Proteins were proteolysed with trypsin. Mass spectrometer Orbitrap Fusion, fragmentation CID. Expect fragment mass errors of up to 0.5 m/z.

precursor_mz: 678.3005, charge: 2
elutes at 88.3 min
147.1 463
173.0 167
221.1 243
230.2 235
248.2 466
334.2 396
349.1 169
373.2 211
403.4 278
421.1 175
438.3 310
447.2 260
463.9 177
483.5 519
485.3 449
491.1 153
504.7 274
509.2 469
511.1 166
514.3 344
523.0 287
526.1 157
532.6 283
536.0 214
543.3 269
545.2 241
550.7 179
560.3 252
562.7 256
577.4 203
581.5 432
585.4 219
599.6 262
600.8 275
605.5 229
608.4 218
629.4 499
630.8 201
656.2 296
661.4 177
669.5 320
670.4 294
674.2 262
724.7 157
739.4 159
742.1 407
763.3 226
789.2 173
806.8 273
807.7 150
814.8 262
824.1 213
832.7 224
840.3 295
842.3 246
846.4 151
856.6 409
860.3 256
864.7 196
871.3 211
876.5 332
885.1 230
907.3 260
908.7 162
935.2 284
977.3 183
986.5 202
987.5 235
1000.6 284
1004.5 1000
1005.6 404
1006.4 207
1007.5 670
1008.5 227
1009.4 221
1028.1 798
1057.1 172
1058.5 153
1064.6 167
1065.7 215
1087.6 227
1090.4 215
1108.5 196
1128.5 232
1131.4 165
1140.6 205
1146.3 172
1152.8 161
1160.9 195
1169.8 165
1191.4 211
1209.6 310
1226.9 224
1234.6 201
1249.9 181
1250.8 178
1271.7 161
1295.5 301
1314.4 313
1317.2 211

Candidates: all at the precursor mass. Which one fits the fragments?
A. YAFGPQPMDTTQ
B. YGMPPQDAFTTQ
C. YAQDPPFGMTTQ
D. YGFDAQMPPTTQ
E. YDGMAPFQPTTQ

Which one? B, YGMPPQDAFTTQ. b and y ions matched: 8 for A, 12 for B, 7 for C, 10 for D and 6 for E.

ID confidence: 99%
Peak labels: y1 at 147.1; b2 at 221.1; y2-18 at 230.2; y2 at 248.2; b3-18 at 334.2; y3 at 349.1; b6-18 at 656.2; precursor-18^2+ at 669.5; b6 at 674.2; b8-18 at 842.3; b8 at 860.3; y8 at 907.3; y9-18 at 986.5; y9-17 at 987.5; y9 at 1004.5; y9 isotope at 1005.6; b9 at 1007.5; b9 isotope at 1008.5; b10-18 at 1090.4; b10 at 1108.5; b11 at 1209.6